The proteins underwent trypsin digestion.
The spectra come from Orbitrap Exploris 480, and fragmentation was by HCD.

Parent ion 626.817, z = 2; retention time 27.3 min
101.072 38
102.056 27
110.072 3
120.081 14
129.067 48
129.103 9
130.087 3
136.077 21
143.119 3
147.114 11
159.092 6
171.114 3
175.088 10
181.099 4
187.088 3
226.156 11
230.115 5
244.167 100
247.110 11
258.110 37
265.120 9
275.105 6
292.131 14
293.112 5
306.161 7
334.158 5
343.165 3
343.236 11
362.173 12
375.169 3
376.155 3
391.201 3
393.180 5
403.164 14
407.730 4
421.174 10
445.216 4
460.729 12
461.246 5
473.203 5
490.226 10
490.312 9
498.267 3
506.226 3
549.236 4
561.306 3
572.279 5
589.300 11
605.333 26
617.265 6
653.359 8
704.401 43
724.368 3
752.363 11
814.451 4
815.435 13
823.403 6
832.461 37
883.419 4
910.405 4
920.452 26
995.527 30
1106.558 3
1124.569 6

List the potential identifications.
{"GAEYQVDFVPK": "high, 99%"}

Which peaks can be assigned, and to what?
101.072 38 a2
102.056 27 Imm-E
110.072 3 unassigned
120.081 14 Imm-F
129.067 48 b2
129.103 9 y1-H2O
130.087 3 y1-NH3
136.077 21 Imm-Y
143.119 3 unassigned
147.114 11 y1
159.092 6 unassigned
171.114 3 unassigned
175.088 10 unassigned
181.099 4 unassigned
187.088 3 unassigned
226.156 11 y2-H2O
230.115 5 a3
244.167 100 y2
247.110 11 unassigned
258.110 37 b3
265.120 9 unassigned
275.105 6 unassigned
292.131 14 internal YQ
293.112 5 unassigned
306.161 7 unassigned
334.158 5 unassigned
343.165 3 internal QVD
343.236 11 y3
362.173 12 internal VDF
375.169 3 unassigned
376.155 3 unassigned
391.201 3 internal YQV
393.180 5 a4
403.164 14 b4-H2O
407.730 4 y7-H2O++
421.174 10 b4
445.216 4 unassigned
460.729 12 unassigned
461.246 5 unassigned
473.203 5 unassigned
490.226 10 unassigned
490.312 9 unassigned
498.267 3 y8++
506.226 3 internal YQVD
549.236 4 b5
561.306 3 unassigned
572.279 5 unassigned
589.300 11 y10-H2O++
605.333 26 y5
617.265 6 unassigned
653.359 8 unassigned
704.401 43 y6
724.368 3 unassigned
752.363 11 unassigned
814.451 4 y7-H2O
815.435 13 y7-NH3
823.403 6 unassigned
832.461 37 y7
883.419 4 unassigned
910.405 4 b8
920.452 26 unassigned
995.527 30 y8
1106.558 3 y9-H2O
1124.569 6 y9

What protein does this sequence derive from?
Transcriptional regulator (C3Y92_04560, A0A4V0YQJ8, Solidesulfovibrio carbinolicus), residues 48 to 58.

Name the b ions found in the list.
b2, b3, b4, b5 and b8.

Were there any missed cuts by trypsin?
None were missed.

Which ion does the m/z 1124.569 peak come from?
That's y9 at m/z 1124.569, in other words the last 9 residues (EYQVDFVPK), charge 1+.